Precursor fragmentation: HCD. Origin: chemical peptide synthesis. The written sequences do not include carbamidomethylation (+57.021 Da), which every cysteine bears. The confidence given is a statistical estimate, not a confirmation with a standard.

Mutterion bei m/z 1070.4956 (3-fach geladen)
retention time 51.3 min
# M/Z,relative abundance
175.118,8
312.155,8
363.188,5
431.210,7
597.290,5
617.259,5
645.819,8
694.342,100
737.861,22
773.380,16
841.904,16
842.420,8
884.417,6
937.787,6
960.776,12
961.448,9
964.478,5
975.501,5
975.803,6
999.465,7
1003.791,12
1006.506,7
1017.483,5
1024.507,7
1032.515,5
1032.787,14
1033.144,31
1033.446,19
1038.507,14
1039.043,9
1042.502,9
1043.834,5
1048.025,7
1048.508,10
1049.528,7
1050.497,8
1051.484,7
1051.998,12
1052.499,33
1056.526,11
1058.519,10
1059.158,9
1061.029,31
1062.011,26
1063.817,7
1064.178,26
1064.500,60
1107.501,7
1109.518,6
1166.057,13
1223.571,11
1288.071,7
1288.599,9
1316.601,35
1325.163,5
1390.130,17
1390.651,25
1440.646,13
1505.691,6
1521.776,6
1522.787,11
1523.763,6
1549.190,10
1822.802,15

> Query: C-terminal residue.
Arginine, written R.

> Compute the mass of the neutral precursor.
(m/z − 1.00728) × 3 = 3208.465 Da.

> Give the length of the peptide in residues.
27 residues.

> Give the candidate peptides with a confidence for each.
1. ISETFGEDLDCFLHASPPPCIEESFRR (confident, 99%)

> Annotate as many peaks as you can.
| m/z | ion |
|---|---|
| 175.118 | y1 |
| 312.155 | b3-18 |
| 431.210 | b4 |
| 597.290 | y9^2 |
| 645.819 | y10^2 |
| 694.342 | y11^2 |
| 737.861 | y12^2 |
| 773.380 | y13^2 |
| 841.904 | y14^2 |
| 960.776 | y24^3 |
| 1003.791 | y25^3 |
| 1051.998 | y17^2 |
| 1064.500 | prec-18^3 |
| 1107.501 | b10 |
| 1109.518 | y18^2 |
| 1166.057 | y19^2 |
| 1223.571 | y20^2 |
| 1288.071 | y21^2 |
| 1316.601 | y22^2 |
| 1390.130 | y23^2 |
| 1440.646 | y24^2 |
| 1822.802 | b16 |